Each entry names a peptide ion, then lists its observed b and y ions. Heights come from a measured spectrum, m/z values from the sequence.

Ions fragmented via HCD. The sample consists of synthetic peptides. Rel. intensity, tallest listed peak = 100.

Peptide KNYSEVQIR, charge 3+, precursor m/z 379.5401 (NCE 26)
136.074,4% [imm Y]
144.605,1% [y2^2]
175.119,18% [y1]
208.634,2% [y3^2]
243.145,4% [b2]
258.169,4% [y4^2]
288.203,33% [y2]
322.690,2% [y5^2]
361.179,2% [b6^2]
406.208,10% [b3]
416.262,100% [y3]
493.241,10% [b4]
515.330,30% [y4]
622.283,46% [b5]
644.373,5% [y5]
721.352,5% [b6]
731.405,1% [y6]
849.410,1% [b7]

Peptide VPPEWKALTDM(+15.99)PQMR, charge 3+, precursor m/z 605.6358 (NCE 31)
175.119,14% [y1]
197.128,35% [b2]
266.139,7% [y4^2]
294.181,1% [b3]
306.159,3% [y2]
339.657,3% [y5^2]
404.721,1% [b7^2]
423.224,1% [b4]
434.218,2% [y3]
447.694,2% [y7^2]
504.236,1% [y8^2]
531.271,45% [y4]
569.301,1% [b10^2]
603.802,8% [y10^2]
678.306,24% [y5]
691.345,1% [b12^2]
696.842,22% [y11^2]
761.363,7% [y12^2]
793.333,14% [y6]
808.435,3% [b7]
809.889,100% [y13^2]
858.416,13% [y14^2]
894.381,22% [y7]
1007.465,17% [y8]
1078.502,24% [y9]
1206.597,6% [y10]
1392.676,2% [y11]

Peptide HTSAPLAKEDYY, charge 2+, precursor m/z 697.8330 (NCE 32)
182.081,12% [y1]
239.114,100% [b2]
326.146,10% [b3]
345.145,21% [y2]
397.183,35% [b4]
403.730,1% [b8^2]
460.171,1% [y3]
468.251,12% [b9^2]
494.236,3% [b5]
499.745,4% [y8^2]
525.764,36% [b10^2]
589.214,1% [y4]
607.320,34% [b6]
678.357,39% [b7]
717.309,30% [y5]
788.346,19% [y6]
806.452,8% [b8]
901.430,3% [y7]
935.495,3% [b9]
998.483,34% [y8]
1050.521,6% [b10]
1069.520,4% [y9]
1156.552,11% [y10]
1257.600,8% [y11]

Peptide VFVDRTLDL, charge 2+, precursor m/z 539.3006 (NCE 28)
132.102,6% [y1]
247.144,26% [b2]
346.213,1% [b3]
359.698,1% [b6^2]
360.213,1% [y3]
366.698,1% [y6^2]
416.232,1% [y7^2]
416.240,1% [b7^2]
461.239,1% [b4]
473.753,2% [b8^2]
489.766,2% [y8^2]
617.362,5% [y5]
718.388,4% [b6]
732.389,24% [y6]
831.457,100% [y7]
831.472,100% [b7]
946.499,9% [b8]
978.525,23% [y8]

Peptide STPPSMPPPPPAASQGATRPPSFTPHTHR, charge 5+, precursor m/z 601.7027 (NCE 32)
175.119,13% [y1]
189.087,11% [b2]
286.140,2% [b3]
324.172,8% [y5^2]
383.193,2% [b4]
521.271,4% [y14^3]
588.799,5% [y10^2]
592.968,3% [y16^3]
616.647,4% [y17^3]
640.326,3% [y18^3]
647.337,8% [y5]
672.677,52% [y19^3]
698.318,8% [b7]
705.028,100% [y20^3]
717.373,5% [y12^2]
737.379,21% [y21^3]
752.892,6% [y13^2]
769.730,7% [y22^3]
781.403,39% [y14^2]
845.432,16% [y15^2]
888.948,20% [y16^2]
924.467,22% [y17^2]
959.985,15% [y18^2]
1008.512,17% [y19^2]
1057.038,4% [y20^2]
1176.591,2% [y10]

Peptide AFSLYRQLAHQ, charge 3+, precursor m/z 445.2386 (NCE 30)
147.076,27% [y1]
219.113,18% [b2]
284.135,31% [y2]
306.145,3% [b3]
355.172,10% [y3]
376.712,1% [y6^2]
458.243,14% [y7^2]
468.257,3% [y4]
490.272,1% [b8^2]
514.785,15% [y8^2]
525.790,1% [b9^2]
558.301,100% [y9^2]
596.315,2% [y5]
631.836,15% [y10^2]
752.416,3% [y6]
915.480,4% [y7]
979.536,8% [b8]

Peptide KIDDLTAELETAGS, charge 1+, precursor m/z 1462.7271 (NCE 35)
357.213,65% [b3]
472.240,83% [b4]
585.324,58% [b5]
686.372,60% [b6]
757.409,62% [b7]
886.452,100% [b8]
999.536,49% [b9]
1128.578,23% [b10]

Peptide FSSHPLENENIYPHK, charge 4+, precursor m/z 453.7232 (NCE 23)
147.113,11% [y1]
191.116,1% [y3^2]
230.103,2% [b4^2]
272.648,7% [y4^2]
284.172,17% [y2]
329.190,3% [y5^2]
381.224,55% [y3]
386.211,3% [y6^2]
451.898,28% [y11^3]
456.714,16% [b8^2]
459.199,9% [b4]
497.584,6% [y12^3]
507.754,7% [y8^2]
521.235,28% [b9^2]
526.595,25% [y13^3]
544.288,49% [y4]
555.606,100% [y14^3]
572.275,3% [y9^2]
578.257,38% [b10^2]
634.799,6% [b11^2]
657.372,18% [y5]
669.336,5% [b6]
677.344,32% [y11^2]
771.415,5% [y6]
798.378,9% [b7]
912.421,8% [b8]
1041.464,7% [b9]
1155.506,6% [b10]

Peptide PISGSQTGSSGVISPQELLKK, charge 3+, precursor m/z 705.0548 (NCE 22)
147.113,5% [y1]
211.144,48% [b2]
275.208,4% [y2]
298.176,8% [b3]
355.198,2% [b4]
388.292,1% [y3]
428.269,9% [y7^2]
442.230,1% [b5]
471.785,14% [y8^2]
501.376,2% [y4]
528.327,15% [y9^2]
570.288,4% [b6]
577.861,2% [y10^2]
606.372,4% [y11^2]
649.888,2% [y12^2]
671.336,4% [b7]
693.404,4% [y13^2]
721.914,8% [y14^2]
772.438,8% [y15^2]
836.467,6% [y16^2]
855.530,14% [y7]
879.983,5% [y17^2]
902.421,1% [b10]
908.494,11% [y18^2]
942.562,17% [y8]
952.010,100% [y19^2]
959.443,9% [b11]
1008.552,7% [y20^2]
1055.646,11% [y9]
1058.511,11% [b12]
1171.595,3% [b13]
1211.736,1% [y11]
1258.627,2% [b14]

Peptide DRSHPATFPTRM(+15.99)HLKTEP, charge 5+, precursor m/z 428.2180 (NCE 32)
116.071,100% [y1]
180.087,1% [b3^2]
248.617,13% [b4^2]
272.135,5% [b2]
294.174,1% [y5^2]
297.143,6% [b5^2]
332.662,18% [b6^2]
343.183,3% [y8^3]
346.161,1% [y3]
359.167,6% [b3]
362.703,1% [y6^2]
383.186,12% [b7^2]
422.883,1% [b11^3]
456.720,3% [b8^2]
458.240,3% [y11^3]
471.895,1% [b12^3]
474.256,5% [y4]
496.226,66% [b4]
514.271,4% [y8^2]
517.581,5% [b13^3]
555.276,1% [b14^3]
564.795,2% [y9^2]
587.340,1% [y5]
597.974,1% [b15^3]
613.322,1% [y10^2]
633.821,2% [b11^2]
664.316,1% [b6]
707.338,1% [b12^2]
724.399,1% [y6]
765.364,1% [b7]
775.868,4% [b13^2]
832.410,1% [b14^2]
912.432,1% [b8]

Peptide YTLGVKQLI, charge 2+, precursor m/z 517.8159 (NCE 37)
132.102,94% [y1]
245.186,22% [y2]
265.118,100% [b2]
373.245,13% [y3]
435.224,26% [b4]
501.340,76% [y4]
534.292,17% [b5]
600.408,13% [y5]
657.429,38% [y6]
662.387,8% [b6]
770.513,32% [y7]
790.446,58% [b7]
871.561,10% [y8]
903.530,10% [b8]

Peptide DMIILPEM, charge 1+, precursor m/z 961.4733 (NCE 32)
247.075,39% [b2]
279.101,4% [y2]
360.159,100% [b3]
376.154,42% [y3]
473.243,25% [b4]
489.238,11% [y4]
586.327,1% [b5]

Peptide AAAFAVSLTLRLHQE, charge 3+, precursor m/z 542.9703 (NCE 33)
143.081,100% [b2]
148.060,47% [y1]
214.119,56% [b3]
276.119,20% [y2]
361.187,13% [b4]
413.178,19% [y3]
432.224,5% [b5]
505.293,12% [y8^2]
526.262,8% [y4]
548.809,52% [y9^2]
598.343,61% [y10^2]
633.862,98% [y11^2]
682.363,11% [y5]
707.396,44% [y12^2]
742.915,37% [y13^2]
778.433,8% [y14^2]
795.447,18% [y6]
896.495,49% [y7]
1009.579,21% [y8]
1096.611,62% [y9]
1195.679,16% [y10]